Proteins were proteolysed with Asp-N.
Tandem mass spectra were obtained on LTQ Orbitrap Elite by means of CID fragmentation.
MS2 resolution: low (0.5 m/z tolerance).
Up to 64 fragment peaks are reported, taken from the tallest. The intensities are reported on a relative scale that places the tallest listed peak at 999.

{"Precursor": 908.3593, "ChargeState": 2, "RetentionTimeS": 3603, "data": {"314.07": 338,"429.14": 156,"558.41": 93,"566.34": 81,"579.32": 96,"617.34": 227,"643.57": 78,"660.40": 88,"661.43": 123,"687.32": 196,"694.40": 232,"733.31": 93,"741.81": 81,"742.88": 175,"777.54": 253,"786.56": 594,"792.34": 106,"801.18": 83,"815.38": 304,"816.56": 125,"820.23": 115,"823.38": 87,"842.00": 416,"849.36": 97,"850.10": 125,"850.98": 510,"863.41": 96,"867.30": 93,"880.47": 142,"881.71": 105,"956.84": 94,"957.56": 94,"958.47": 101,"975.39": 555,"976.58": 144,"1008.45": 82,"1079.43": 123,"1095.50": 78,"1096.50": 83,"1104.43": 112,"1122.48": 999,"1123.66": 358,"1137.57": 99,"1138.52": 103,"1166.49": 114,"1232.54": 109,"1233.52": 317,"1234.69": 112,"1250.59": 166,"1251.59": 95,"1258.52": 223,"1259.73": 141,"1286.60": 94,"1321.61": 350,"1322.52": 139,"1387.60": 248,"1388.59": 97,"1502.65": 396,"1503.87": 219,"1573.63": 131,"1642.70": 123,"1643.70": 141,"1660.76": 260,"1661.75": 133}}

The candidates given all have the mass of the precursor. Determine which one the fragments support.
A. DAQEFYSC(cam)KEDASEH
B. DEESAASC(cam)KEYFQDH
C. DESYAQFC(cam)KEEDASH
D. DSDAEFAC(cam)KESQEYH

Best fit: C

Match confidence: 99%
Identified fragments: 429.14 = y4, 558.41 = y5, 687.32 = y6, 815.38 = y7, 975.39 = y8, 1122.48 = y9, 1250.59 = y10, 1321.61 = y11, 661.43 = y11++, 786.56 = y13++, 850.98 = y14++, 566.34 = b5, 694.40 = b6, 1258.52 = b10, 1387.60 = b11, 1502.65 = b12, 1573.63 = b13, 1660.76 = b14, 1232.54 = y10-H2O, 1233.52 = y10-NH3, 777.54 = y13-H2O++, 842.00 = y14-H2O++, 823.38 = b7-H2O, 1642.70 = b14-H2O, 1643.70 = b14-NH3, 314.07 = y3 or b3-H2O, 742.88 = y12++ or b12-H2O++, 816.56 = y7 M+1, 976.58 = y8 M+1, 1123.66 = y9 M+1, 1234.69 = y10-NH3 M+1, 1251.59 = y10 M+1, 1322.52 = y11 M+1, 1388.59 = b11 M+1, 1661.75 = b14 M+1